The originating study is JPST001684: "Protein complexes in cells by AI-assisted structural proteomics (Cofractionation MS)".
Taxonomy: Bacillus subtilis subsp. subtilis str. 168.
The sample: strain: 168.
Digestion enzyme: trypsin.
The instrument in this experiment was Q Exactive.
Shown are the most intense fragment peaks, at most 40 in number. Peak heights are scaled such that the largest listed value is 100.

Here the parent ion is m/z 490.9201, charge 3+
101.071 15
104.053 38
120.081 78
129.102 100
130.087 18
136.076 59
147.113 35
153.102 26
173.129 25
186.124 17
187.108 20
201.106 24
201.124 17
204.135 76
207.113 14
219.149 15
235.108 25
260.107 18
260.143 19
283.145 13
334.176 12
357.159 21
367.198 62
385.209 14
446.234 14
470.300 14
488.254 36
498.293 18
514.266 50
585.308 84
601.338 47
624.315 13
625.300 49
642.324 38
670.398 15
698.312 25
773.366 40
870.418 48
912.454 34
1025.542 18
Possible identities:
  MKIDIPMQFYGK	99%
PTMs: none
Formula: C68H107N15O17S2
Precursor error: -1.8 ppm
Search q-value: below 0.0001
Source protein: Uncharacterized lipoprotein YerH (yerH, O34629)
Residues: 331-342
Fragment assignments: 129.102 (y1-H2O); 120.081 (Imm-F); 204.135 (y2); 367.198 (y3); 136.076 (Imm-Y); 514.266 (y4); 625.300 (y5-NH3); 870.418 (y7); 601.338 (b5); 773.366 (y6); 642.324 (y5); 104.053 (Imm-M); 488.254 (b4); 147.113 (y1); 357.159 (PMQ internal); 187.108 (y2-NH3); 260.143 (b2); 130.087 (y1-NH3); 260.107 (MQ internal); 186.124 (y2-H2O); 101.071 (Imm-Q); 470.300 (KIDI internal)